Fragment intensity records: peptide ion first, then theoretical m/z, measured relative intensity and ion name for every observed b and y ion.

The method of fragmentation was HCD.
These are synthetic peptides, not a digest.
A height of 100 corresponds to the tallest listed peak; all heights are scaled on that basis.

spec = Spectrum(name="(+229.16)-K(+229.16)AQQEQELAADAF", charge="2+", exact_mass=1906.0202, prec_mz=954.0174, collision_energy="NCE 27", Mz=np.array([166.086,237.123,352.150,423.187,494.225,586.345,587.428,607.309,650.867,658.465,707.409,742.927,778.446,786.524,835.959,871.478,914.582,1043.625,1171.684,1300.726]), i=np.array([3,4,2,2,2,14,6,2,74,3,90,100,48,3,99,38,2,3,2,2]), ann=["y(1)","y(2)","y(3)","y(4)","y(5)","b(6)²⁺","b(1)","y(6)","b(7)²⁺","b(2)","b(8)²⁺","b(9)²⁺","b(10)²⁺","b(3)","b(11)²⁺","b(12)²⁺","b(4)","b(5)","b(6)","b(7)"])

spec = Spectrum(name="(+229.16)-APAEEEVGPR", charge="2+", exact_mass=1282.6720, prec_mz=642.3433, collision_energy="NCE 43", Mz=np.array([175.119,272.172,301.207,329.193,398.260,428.262,469.297,492.243,557.304,598.340,686.347,727.382,815.389,856.425,886.427,955.493,983.479,1012.515]), i=np.array([18,15,100,21,4,61,14,2,22,23,20,23,6,32,9,5,52,5]), ann=["y(1)","y(2)","b(1)","y(3)","b(2)","y(4)","b(3)","y(9)²⁺","y(5)","b(4)","y(6)","b(5)","y(7)","b(6)","y(8)","b(7)","y(9)","b(8)"])

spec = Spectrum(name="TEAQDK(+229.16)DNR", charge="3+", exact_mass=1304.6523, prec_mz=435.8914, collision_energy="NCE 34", Mz=np.array([175.119,231.098,289.162,302.135,381.227,404.189,438.740,502.770,538.288,602.810,876.474]), i=np.array([16,32,87,2,27,4,23,20,100,19,1]), ann=["y(1)","b(2)","y(2)","b(3)","y(4)²⁺","y(3)","y(5)²⁺","y(6)²⁺","y(7)²⁺","y(8)²⁺","y(5)"])

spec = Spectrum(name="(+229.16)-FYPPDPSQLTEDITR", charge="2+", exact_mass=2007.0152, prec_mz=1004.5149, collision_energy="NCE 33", Mz=np.array([175.119,276.167,377.239,389.251,504.278,540.302,580.301,633.320,637.355,686.341,734.368,734.868,816.399,847.452,849.434,975.511,1159.595,1161.578,1274.622,1371.675,1468.728,1631.791]), i=np.array([8,2,74,24,8,100,2,1,6,2,3,36,2,2,53,1,68,3,3,6,20,3]), ann=["y(1)","y(2)","b(1)","y(3)","y(4)","b(2)","y(10)²⁺","y(5)","b(3)","y(12)²⁺","y(6)","y(13)²⁺","y(14)²⁺","y(7)","b(5)","y(8)","y(10)","b(8)","y(11)","y(12)","y(13)","y(14)"])

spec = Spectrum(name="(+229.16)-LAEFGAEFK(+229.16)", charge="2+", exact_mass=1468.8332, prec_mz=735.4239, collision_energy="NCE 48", Mz=np.array([343.254,376.276,414.291,523.344,543.334,652.387,690.402,723.424,747.424,780.445,818.461,927.514,947.504,1056.556,1127.593]), i=np.array([100,41,59,28,62,8,14,5,22,9,9,5,6,1,1]), ann=["b(1)","y(1)","b(2)","y(2)","b(3)","y(3)","b(4)","y(4)","b(5)","y(5)","b(6)","y(6)","b(7)","y(7)","y(8)"])